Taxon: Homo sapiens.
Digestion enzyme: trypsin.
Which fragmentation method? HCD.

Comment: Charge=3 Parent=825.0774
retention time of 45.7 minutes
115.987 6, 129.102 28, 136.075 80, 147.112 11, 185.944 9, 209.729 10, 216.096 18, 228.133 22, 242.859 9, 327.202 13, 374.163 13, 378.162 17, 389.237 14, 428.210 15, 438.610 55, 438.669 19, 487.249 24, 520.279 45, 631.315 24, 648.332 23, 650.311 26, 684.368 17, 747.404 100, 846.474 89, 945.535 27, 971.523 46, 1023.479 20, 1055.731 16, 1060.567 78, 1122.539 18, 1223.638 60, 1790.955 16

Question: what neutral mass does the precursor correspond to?
From (m/z − 1.00728) × 3 we get 2472.210 Da.

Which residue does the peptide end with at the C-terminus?
Lysine, symbol K.

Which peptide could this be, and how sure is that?
1. SKEAAYGTSQVQYDVVVQMLEK, probability 99%

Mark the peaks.
129.102 y1-H2O; 136.075 immonium Y; 147.112 y1; 216.096 internal-SQ; 228.133 internal-QV; 327.202 internal-VVQ; 374.163 internal-GTSQ; 378.162 internal-YDV; 389.237 y3; 487.249 b5; 520.279 y4; 631.315 y5-NH3; 648.332 y5; 650.311 b6; 747.404 y6; 846.474 y7; 945.535 y8; 1023.479 b10; 1060.567 y9; 1122.539 b11; 1223.638 y10

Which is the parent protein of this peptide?
RIB43A-like with coiled-coils protein 1 (RIBC1, Q8N443), residues 61 to 82.